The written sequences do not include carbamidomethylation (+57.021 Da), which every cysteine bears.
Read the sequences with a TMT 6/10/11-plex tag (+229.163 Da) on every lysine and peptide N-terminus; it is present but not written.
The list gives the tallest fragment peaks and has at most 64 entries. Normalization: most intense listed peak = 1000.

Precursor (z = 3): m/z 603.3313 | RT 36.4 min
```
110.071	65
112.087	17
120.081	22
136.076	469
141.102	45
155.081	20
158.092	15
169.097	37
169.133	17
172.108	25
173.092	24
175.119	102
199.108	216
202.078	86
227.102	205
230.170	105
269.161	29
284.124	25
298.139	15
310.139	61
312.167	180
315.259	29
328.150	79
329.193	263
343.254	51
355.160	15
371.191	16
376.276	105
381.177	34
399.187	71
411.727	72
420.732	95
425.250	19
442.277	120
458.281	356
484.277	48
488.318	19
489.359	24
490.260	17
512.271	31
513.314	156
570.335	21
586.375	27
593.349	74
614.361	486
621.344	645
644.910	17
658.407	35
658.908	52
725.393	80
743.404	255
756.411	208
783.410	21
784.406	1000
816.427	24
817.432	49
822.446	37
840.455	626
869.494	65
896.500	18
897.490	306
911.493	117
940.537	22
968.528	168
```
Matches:
1) IDYYIAPETALPGR (prob. 0.80)
2) IDYYLAPETALPGR (prob. 0.15)
Measured neutral mass: 1806.972 Da
Peak labels under the best match: 784.41 is b4, 621.34 is b3, 840.46 is y8, 614.36 is y6, 136.08 is immonium Y, 458.28 is b2, 897.49 is b5, 329.19 is y3, 743.40 is y7, 199.11 is PE-CO internal, 756.41 is a4, 227.10 is PE internal, 312.17 is y3-NH3, 968.53 is b6, 513.31 is y5, 442.28 is y4, 911.49 is y9, 230.17 is intact tag, 175.12 is y1, 420.73 is y8 2+, 725.39 is y7-H2O, 328.15 is PET internal, 593.35 is a3, 411.73 is y8-H2O 2+, 399.19 is APET internal, 869.49 is a5, 310.14 is PET-H2O internal, 343.25 is b1, 141.10 is AP-CO internal, 822.45 is y8-H2O, 169.10 is AP internal, 512.27 is PETAL internal, 315.26 is a1, 173.09 is TA internal, 940.54 is a6, 155.08 is PG internal, 425.25 is y4-NH3, 112.09 is immonium R-NH3, 298.14 is APE internal, 158.09 is y1-NH3

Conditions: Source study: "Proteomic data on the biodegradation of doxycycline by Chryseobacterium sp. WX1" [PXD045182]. The sample was sourced from Chryseobacterium sp. P567. Enzyme: trypsin. Spectra from Orbitrap Exploris 480, fragmentation method HCD.